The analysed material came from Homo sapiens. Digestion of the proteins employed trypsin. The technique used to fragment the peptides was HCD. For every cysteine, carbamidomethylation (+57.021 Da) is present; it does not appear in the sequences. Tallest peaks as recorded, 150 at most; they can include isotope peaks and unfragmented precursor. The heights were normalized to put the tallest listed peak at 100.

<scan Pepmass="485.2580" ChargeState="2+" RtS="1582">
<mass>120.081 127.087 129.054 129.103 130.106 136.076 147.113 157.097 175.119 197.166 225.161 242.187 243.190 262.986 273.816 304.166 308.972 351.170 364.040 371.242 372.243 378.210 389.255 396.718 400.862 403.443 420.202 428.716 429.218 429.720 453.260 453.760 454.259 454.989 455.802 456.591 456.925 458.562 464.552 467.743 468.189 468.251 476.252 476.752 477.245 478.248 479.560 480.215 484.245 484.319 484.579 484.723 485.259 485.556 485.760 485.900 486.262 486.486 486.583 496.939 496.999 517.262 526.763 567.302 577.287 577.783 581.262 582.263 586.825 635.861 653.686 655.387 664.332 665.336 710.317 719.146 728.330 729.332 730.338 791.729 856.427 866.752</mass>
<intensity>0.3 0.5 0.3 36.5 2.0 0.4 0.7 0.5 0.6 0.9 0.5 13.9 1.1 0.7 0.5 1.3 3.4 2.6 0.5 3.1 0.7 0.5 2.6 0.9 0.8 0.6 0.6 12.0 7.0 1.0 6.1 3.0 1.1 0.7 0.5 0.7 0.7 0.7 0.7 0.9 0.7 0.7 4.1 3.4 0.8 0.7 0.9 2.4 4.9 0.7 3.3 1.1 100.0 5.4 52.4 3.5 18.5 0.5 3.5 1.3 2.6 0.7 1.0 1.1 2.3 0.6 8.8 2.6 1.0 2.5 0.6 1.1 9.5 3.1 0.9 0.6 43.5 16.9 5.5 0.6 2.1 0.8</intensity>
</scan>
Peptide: LKFTEM[Oxidation]GK
Confidence: near certain
Mods: oxidation on M6 | Theoretical neutral mass: 968.5001 Da | Precursor error: +1.4 ppm | Intensity explained: 86% | Cleavages seen: 6 of 7 | Protein: Volume-regulated anion channel subunit LRRC8B (LRRC8B, Q6P9F7) | Residues: 494-501 | Taxon: Homo sapiens | Precursor neutral mass: 968.501 Da
Ion assignments: immonium F = 120.081; y1-H2O = 129.103; y1-H2O iso1 = 130.106; y1 = 147.113; b2-NH3 = 225.161; b2 = 242.187; b2 iso1 = 243.190; y3 = 351.170; b3-H2O = 371.242; b3-H2O iso1 = 372.243; b3 = 389.255; y7-CH4SO++ = 396.718; y7-NH3++ = 420.202; y7++ = 428.716; y7++ iso1 = 429.218; y7++ iso2 = 429.720; parent-CH4SO++ = 453.260; parent-CH4SO++ iso1 = 453.760; parent-CH4SO++ iso2 = 454.259; parent-H2O++ = 476.252; parent-H2O++ iso1 = 476.752; y4 = 480.215; parent++ = 485.259; parent++ iso1 = 485.760; parent++ iso2 = 486.262; y5-CH4SO = 517.262; y5 = 581.262; y5 iso1 = 582.263; y6-CH4SO = 664.332; y6-CH4SO iso1 = 665.336; y6-H2O = 710.317; y6 = 728.330; y6 iso1 = 729.332; y6 iso2 = 730.338; y7 = 856.427